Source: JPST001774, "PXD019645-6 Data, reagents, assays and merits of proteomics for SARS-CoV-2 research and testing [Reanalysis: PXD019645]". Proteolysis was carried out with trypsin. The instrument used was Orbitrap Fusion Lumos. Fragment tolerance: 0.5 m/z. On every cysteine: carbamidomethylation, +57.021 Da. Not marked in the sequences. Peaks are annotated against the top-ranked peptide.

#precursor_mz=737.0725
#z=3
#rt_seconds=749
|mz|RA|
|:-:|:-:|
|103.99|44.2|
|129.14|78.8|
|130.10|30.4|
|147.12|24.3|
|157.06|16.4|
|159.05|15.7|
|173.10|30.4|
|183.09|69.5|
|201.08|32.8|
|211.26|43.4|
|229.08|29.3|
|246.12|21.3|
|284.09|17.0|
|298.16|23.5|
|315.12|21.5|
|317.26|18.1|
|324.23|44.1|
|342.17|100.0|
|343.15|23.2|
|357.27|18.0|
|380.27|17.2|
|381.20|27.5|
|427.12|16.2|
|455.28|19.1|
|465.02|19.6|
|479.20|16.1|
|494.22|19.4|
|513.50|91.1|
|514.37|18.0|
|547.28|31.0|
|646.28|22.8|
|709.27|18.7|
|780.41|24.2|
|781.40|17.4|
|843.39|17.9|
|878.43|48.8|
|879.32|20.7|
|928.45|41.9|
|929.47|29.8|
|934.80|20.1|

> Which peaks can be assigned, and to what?
147.12 (y1+ +K) | 246.12 (y2+ +V) | 317.26 (y3+ +A) | 547.28 (y5+ +TE) | 646.28 (y6+ +V) | 928.45 (y9+ +PGQ) | 465.02 (y9++) | 513.50 (y10++ +P) | 878.43 (y17++) | 934.80 (y18++ +L) | 229.08 (b2+ +MP) | 342.17 (b3+ +I) | 455.28 (b4+ +L) | 129.14 (y1-H2O+) | 494.22 (b5-H2O+) | 201.08 (a2+) | 103.99 (Imm-M) | 159.05 (Imm-W) | 929.47 (y9+ isotope)

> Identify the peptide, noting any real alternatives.
MPILGLGTWKSPPGQVTEAVK
P(correct): 99%

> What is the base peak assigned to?
mz=342.17; ion=b3+; description=the first 3 residues (MPI), charge 1+

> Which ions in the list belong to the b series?
b2, b3 and b4.